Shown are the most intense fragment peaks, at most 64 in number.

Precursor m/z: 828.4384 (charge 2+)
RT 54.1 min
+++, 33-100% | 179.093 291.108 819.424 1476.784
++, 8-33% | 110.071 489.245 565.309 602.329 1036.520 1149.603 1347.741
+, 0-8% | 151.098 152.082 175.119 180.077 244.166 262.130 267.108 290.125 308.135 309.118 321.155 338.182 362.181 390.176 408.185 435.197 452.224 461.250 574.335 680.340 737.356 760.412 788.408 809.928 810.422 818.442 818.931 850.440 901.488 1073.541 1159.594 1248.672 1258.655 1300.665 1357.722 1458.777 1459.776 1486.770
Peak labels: 175.119 y1 +R, 338.182 y2 +Y, 452.224 y3 +N, 565.309 y4 +L, 680.340 y5 +D, 737.356 y6 +G, 850.440 y7 +L, 1036.520 y8 +W, 1149.603 y9 +I, 1248.672 y10 +V, 1347.741 y11 +V, 1476.784 y12 +E, 180.077 b1 +[Acetyl]-H, 309.118 b2 +E, 408.185 b3 +V, 321.155 y2-NH3, 435.197 y3-NH3, 1458.777 y12-H2O, 291.108 b2-H2O, 390.176 b3-H2O, 489.245 b4-H2O, 602.329 b5-H2O, 788.408 b6-H2O, 901.488 b7-H2O, 1073.541 b9-H2O, 1300.665 b11-H2O, 152.082 a1, 819.424 parent-H2O++, 110.071 H immonium, 1459.776 y12-H2O iso1
Peptide candidates:
1) [Acetyl]-HEVVIWLGDLNYR - 0.90
Chemical formula: C77H114N20O21 | Matched intensity: 72% | Backbone bonds with an ion: 12 of 12 | Organism: Homo sapiens

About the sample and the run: Sampled organism(s): Homo sapiens. Protein cleavage by trypsin. The data were collected using HCD fragmentation.